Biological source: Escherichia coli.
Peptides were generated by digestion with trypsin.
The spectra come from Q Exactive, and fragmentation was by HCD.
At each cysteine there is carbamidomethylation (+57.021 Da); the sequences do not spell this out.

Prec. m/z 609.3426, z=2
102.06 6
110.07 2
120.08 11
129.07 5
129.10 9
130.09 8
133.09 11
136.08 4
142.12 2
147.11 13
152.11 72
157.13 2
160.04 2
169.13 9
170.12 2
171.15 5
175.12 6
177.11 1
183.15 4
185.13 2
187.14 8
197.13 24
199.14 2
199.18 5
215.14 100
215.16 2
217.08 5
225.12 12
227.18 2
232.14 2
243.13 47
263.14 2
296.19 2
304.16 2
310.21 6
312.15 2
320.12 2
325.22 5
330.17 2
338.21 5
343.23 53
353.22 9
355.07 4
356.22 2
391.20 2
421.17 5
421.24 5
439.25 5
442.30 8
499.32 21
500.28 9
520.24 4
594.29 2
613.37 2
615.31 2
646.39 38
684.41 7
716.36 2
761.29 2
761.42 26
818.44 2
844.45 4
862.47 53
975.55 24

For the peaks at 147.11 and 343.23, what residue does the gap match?
The difference is 196.12, which corresponds to lysine (K) with crotonylation, residue mass 196.12.

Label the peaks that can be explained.
147.11 y1 +K, 343.23 y2 +K[Crotonyl], 442.30 y3 +V, 499.32 y4 +G, 646.39 y5 +F, 761.42 y6 +D, 862.47 y7 +T, 975.55 y8 +I, 243.13 b2 +EL, 356.22 b3 +I, 129.10 y1-H2O, 130.09 y1-NH3, 325.22 y2-H2O, 844.45 y7-H2O, 225.12 b2-H2O, 338.21 b3-H2O, 439.25 b4-H2O, 102.06 a1, 215.14 a2, 199.18 internal LI-CO, 217.08 internal TD, 227.18 internal LI, 296.19 internal VK[Crotonyl], 304.16 internal FGV, 312.15 internal ITD-H2O, 320.12 internal DFG, 330.17 internal ITD, 353.22 internal GVK[Crotonyl], 421.17 internal TDFG, 120.08 imm F

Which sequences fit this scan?
* ELITDFGVK[Crotonyl]K | 99%

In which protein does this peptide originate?
Purine nucleoside phosphorylase DeoD-type (deoD, P0ABP9), residues 76 to 85.

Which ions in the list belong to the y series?
y1, y2, y3, y4, y5, y6, y7 and y8.

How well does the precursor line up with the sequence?
m/z (calc) = 609.3424; error = +0.3 ppm.

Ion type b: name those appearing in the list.
b2 and b3.